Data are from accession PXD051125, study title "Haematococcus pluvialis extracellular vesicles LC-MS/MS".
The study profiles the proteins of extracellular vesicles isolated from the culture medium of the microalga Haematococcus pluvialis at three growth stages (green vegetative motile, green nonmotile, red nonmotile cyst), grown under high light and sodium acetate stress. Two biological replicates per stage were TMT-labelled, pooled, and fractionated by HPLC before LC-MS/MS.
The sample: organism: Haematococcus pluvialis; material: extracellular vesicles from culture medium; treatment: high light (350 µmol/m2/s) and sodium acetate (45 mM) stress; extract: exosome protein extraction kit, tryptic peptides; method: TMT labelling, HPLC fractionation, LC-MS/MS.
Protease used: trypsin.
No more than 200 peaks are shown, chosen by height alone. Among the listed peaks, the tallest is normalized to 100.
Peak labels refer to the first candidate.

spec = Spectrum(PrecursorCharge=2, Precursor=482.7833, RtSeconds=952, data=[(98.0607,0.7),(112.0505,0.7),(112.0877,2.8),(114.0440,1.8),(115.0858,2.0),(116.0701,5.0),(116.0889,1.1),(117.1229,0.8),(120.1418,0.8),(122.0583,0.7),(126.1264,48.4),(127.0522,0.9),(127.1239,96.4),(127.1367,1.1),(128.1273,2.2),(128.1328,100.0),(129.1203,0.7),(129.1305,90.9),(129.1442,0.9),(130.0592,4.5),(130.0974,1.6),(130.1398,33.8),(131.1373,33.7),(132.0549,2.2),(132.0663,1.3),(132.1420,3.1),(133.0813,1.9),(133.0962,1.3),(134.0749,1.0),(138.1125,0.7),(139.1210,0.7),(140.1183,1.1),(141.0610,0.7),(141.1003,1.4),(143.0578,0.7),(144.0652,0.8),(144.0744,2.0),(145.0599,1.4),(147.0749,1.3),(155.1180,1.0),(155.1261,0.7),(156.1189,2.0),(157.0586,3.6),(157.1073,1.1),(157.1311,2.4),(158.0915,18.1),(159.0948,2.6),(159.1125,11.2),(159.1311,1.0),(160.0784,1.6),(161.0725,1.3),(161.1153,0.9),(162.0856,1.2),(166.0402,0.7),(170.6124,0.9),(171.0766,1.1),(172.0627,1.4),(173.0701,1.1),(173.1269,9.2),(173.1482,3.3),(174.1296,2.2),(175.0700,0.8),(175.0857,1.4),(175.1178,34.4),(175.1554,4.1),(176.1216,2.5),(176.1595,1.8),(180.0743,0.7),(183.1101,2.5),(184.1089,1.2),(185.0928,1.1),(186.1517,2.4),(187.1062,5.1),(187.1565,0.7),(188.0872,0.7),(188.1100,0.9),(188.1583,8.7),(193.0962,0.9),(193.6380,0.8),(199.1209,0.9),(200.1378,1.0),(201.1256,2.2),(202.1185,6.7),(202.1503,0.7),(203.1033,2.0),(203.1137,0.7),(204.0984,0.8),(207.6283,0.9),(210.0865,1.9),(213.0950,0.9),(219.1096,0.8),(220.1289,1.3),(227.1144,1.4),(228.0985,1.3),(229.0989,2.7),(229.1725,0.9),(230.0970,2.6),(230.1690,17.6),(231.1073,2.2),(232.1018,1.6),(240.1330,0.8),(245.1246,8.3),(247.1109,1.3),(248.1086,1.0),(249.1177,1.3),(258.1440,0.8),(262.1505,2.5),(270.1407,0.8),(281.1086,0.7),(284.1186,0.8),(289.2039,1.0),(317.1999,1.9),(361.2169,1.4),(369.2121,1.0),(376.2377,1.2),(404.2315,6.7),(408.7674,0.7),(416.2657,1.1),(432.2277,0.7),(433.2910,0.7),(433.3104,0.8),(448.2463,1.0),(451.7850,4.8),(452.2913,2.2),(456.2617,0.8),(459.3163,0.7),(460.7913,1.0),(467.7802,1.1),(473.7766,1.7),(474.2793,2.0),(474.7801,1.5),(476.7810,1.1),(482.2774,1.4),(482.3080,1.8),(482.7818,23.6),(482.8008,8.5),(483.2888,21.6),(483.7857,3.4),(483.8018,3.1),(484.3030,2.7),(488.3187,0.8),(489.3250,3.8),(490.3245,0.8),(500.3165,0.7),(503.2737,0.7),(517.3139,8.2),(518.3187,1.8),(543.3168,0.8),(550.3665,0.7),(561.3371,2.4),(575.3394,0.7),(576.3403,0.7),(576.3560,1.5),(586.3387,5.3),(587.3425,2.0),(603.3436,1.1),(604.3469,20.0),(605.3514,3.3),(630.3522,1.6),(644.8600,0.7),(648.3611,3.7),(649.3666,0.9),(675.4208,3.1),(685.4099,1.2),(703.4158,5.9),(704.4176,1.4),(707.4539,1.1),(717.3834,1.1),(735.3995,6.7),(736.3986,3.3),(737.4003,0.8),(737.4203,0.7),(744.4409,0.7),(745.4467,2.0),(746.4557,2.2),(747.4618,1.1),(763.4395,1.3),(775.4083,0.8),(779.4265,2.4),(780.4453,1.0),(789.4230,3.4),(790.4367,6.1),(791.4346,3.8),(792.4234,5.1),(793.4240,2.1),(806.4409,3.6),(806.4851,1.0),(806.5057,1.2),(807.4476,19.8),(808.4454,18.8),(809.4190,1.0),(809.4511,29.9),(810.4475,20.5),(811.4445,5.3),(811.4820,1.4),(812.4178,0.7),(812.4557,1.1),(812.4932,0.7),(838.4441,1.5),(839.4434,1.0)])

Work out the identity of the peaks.
175.1178 = y1 +R | 262.1505 = y2 +S | 361.2169 = y3 +V | 448.2463 = y4 +S | 561.3371 = y5 +I | 648.3611 = y6 +S | 317.1999 = b1 +(tmt)-S | 404.2315 = b2 +S | 517.3139 = b3 +I | 604.3469 = b4 +S | 703.4158 = b5 +V | 790.4367 = b6 +S | 157.1073 = y1-H2O | 158.0915 = y1-NH3 | 245.1246 = y2-NH3 | 543.3168 = y5-H2O | 630.3522 = y6-H2O | 586.3387 = b4-H2O | 685.4099 = b5-H2O | 289.2039 = a1 | 376.2377 = a2 | 489.3250 = a3 | 675.4208 = a5 | 473.7766 = precursor-H2O++ | 482.7818 = precursor++ | 112.0877 = imm R-NH3 | 230.1690 = tag ion | 126.1264 = reporter ion | 127.1239 = reporter ion | 127.1367 = reporter ion | 128.1273 = reporter ion | 128.1328 = reporter ion | 129.1305 = reporter ion | 129.1442 = reporter ion | 130.1398 = reporter ion | 131.1373 = reporter ion | 132.1420 = reporter ion isotope | 159.0948 = y1-NH3 isotope | 176.1216 = y1 isotope | 474.2793 = precursor-H2O++ isotope | 474.7801 = precursor-H2O++ 2nd isotope | 490.3245 = a3 isotope | 518.3187 = b3 isotope | 587.3425 = b4-H2O isotope | 605.3514 = b4 isotope | 649.3666 = y6 isotope | 704.4176 = b5 isotope | 791.4346 = b6 isotope

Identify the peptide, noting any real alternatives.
{"(tmt)-SSISVSR": 0.98}

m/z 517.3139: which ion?
At m/z 517.3139 the ion is b3, which denotes the first 3 residues (SSI), charge 1+.

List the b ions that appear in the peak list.
b1, b2, b3, b4, b5 and b6.

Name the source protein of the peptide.
Keratin, type II cytoskeletal 6B (KRT6B, P04259, Homo sapiens), residues 34 to 40.

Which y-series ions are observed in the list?
y1, y2, y3, y4, y5 and y6.